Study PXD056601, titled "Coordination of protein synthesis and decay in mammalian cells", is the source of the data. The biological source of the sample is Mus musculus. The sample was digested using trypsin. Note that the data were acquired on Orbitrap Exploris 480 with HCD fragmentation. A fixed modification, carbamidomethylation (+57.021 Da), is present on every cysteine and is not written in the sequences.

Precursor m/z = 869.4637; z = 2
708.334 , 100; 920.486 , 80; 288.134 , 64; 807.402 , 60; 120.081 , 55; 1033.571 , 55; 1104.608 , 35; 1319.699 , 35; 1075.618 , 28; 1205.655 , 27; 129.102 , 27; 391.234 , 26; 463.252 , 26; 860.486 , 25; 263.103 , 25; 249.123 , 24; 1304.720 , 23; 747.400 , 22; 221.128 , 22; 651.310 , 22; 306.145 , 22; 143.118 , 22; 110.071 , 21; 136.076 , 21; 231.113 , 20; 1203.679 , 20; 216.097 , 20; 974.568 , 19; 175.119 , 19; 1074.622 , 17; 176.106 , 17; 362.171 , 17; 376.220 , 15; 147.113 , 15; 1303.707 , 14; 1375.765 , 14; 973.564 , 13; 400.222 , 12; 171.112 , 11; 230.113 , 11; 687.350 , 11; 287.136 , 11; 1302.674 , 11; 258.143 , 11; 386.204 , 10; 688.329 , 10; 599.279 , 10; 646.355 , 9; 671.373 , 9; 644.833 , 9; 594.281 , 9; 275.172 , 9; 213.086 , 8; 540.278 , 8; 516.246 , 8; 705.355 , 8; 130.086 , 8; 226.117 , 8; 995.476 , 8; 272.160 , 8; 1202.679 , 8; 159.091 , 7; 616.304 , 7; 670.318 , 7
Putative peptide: FTGINTAILVGGMSTQK 0.99
Modified residues: none; Chemical formula: C76H128N20O24S; Monoisotopic mass: 1736.9131 Da; Error: -0.1 ppm; Bonds covered: 14 of 16; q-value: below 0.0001; Protein match: ATP-dependent RNA helicase DDX24 (Ddx24, Q9ESV0); Organism: Mus musculus; Measured neutral mass: 1736.913 Da; Order taken from the database: F1-T2, G12-M13
Identified fragments: 147.113 = y1, 275.172 = y2, 376.220 = y3, 463.252 = y4, 651.310 = y6, 708.334 = y7, 807.402 = y8, 920.486 = y9, 1033.571 = y10, 1104.608 = y11, 1205.655 = y12, 1319.699 = y13, 249.123 = b2, 306.145 = b3, 705.355 = b7, 129.102 = y1-18, 130.086 = y1-17, 258.143 = y2-17, 1302.674 = y13-17, 231.113 = b2-18, 288.134 = b3-18, 516.246 = b5-17, 616.304 = b6-18, 687.350 = b7-18, 688.329 = b7-17, 221.128 = a2, 143.118 = int. GI-28, 171.112 = int. GI, 216.097 = int. NT, 230.113 = int. TQ, 272.160 = int. TGI, 287.136 = int. NTA, 386.204 = int. TGIN, 400.222 = int. INTA, 120.081 = imm. F